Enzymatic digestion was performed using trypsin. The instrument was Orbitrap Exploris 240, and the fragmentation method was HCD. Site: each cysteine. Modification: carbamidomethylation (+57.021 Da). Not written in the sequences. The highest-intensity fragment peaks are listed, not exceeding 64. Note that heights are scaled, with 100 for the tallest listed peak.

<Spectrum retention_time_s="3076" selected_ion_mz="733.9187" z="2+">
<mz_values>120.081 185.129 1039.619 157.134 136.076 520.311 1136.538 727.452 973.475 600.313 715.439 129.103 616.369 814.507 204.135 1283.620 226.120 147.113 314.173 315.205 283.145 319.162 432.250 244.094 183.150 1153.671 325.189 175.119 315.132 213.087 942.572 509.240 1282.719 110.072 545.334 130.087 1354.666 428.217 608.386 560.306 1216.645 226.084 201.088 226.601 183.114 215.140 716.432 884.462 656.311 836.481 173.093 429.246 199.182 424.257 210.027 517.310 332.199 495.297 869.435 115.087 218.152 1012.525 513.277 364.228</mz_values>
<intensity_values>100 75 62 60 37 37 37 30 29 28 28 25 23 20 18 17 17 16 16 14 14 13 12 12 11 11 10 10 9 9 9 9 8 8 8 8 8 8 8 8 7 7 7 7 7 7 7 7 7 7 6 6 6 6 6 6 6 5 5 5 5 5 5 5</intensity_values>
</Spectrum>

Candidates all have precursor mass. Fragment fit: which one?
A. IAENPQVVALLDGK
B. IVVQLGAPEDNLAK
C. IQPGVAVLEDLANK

Chosen: A (IAENPQVVALLDGK). In terms of matched b and y ions, the counts are 16 for A, 3 for B and 4 for C.

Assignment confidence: very high
Peak assignments:
| m/z | ion |
|---|---|
| 185.13 | b2 |
| 1039.62 | y10 |
| 157.13 | a2 |
| 520.31 | y10²⁺ |
| 715.44 | y7 |
| 129.10 | y1-H2O |
| 616.37 | y6 |
| 814.51 | y8 |
| 204.14 | y2 |
| 226.12 | internal PQ |
| 147.11 | y1 |
| 314.17 | b3 |
| 319.16 | y3 |
| 432.25 | y4 |
| 244.09 | internal EN |
| 1153.67 | y11 |
| 325.19 | internal PQV |
| 315.13 | internal AEN |
| 942.57 | y9 |
| 1282.72 | y12 |
| 545.33 | y5 |
| 130.09 | y1-NH3 |
| 428.22 | b4 |
| 226.08 | internal EN-H2O |
| 201.09 | internal AE |
| 173.09 | internal AE-CO |
| 424.26 | internal PQVV |
| 495.30 | internal PQVVA |